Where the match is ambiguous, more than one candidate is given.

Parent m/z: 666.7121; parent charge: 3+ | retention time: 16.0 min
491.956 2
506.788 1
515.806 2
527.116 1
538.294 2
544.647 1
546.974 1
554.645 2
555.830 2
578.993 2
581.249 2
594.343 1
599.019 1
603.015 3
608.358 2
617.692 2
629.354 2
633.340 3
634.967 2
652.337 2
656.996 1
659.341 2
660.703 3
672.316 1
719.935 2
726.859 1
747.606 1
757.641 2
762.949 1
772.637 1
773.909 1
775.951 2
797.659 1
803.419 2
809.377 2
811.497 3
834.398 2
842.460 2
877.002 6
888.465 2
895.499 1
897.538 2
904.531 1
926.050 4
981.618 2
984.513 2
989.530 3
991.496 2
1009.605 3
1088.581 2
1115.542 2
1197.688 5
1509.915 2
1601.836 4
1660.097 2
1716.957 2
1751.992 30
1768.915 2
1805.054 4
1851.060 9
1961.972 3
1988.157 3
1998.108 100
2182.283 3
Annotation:
m/z 1998.108: precursor
m/z 1751.992: b17
m/z 1851.060: b18
m/z 1197.688: b11
m/z 926.050: b18^2
m/z 1009.605: b9
m/z 660.703: precursor-H2O^3
m/z 989.530: y10
m/z 719.935: b13^2
m/z 888.465: y9
m/z 1088.581: y11
m/z 555.830: b10^2
m/z 1509.915: b14
m/z 981.618: a9
Best candidate: LPQRKSSLVTSKLAGGQVE
Chance of being right: 0.90
Other contenders: n/a
Formula: C86H152N26O28
Monoisotopic mass: 1997.1269 Da
Precursor error: -6.2 ppm
Explained intensity: 63%
Bonds covered: 8 of 18
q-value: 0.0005
From protein: Alpha-endosulfine (Ensa, P60841)
Residues: 103-121
Organism: Rattus norvegicus
Order taken from the database: L1-L8, K12-L13, G15-Q17

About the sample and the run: organism=Rattus norvegicus. Sample details: material: striatal slice releasate; extract: C18 microbead capture. The peptides were analyzed without enzymatic digestion. Instrument used: timsTOF Pro 2.